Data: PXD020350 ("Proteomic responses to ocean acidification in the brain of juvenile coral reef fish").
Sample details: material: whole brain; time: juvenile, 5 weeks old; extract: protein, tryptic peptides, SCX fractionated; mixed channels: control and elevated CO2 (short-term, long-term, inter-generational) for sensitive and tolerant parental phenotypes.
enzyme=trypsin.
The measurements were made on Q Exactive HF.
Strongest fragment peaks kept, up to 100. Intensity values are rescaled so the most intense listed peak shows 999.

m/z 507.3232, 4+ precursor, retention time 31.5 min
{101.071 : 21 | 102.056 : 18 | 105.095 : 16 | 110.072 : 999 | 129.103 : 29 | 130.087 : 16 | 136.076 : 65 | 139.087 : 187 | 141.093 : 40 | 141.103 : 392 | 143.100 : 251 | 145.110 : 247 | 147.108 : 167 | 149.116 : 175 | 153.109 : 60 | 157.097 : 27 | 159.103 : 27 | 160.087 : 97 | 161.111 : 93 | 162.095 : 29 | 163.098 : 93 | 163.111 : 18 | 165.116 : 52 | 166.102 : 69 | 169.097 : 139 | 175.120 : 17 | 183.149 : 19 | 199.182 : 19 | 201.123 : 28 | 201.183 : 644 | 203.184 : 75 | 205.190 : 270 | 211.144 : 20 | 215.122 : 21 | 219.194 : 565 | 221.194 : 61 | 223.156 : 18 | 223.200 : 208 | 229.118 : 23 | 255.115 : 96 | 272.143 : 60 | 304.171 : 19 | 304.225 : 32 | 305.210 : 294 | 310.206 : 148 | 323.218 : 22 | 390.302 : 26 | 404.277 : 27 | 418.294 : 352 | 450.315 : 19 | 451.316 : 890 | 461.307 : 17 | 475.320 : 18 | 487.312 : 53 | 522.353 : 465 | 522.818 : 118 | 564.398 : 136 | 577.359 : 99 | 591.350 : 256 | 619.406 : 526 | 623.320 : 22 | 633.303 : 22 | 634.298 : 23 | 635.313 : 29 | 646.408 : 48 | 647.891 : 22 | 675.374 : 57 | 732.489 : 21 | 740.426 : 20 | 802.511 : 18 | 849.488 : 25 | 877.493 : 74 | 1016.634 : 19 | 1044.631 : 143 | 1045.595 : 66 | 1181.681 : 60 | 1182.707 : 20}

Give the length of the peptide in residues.
12 residues.

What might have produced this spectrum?
(itraq8)-ILDRIEHILPAK(itraq8) (prob. 99%)

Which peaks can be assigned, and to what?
{"102.056": "Imm-E", "110.072": "Imm-H", "141.103": "int. PA-CO", "169.097": "int. PA", "183.149": "int. LP-CO", "201.123": "int. LD-CO", "211.144": "int. LP", "229.118": "int. LD", "305.210": "tag ion", "310.206": "y3 2+", "390.302": "a1", "418.294": "b1", "451.316": "y1", "522.353": "y2", "522.818": "b6 2+", "591.350": "b7 2+", "619.406": "y3", "646.408": "b3", "647.891": "b8 2+", "732.489": "y4", "802.511": "b4", "1016.634": "a6", "1044.631": "b6", "1181.681": "b7"}

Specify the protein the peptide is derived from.
Mitochondrial pyruvate carrier (A0A3Q1ERU2), residues 11 to 22.

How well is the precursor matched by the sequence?
The calculated m/z equals 507.3213; accordingly, the error equals +3.8 ppm.

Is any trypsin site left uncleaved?
missed=1; after R4.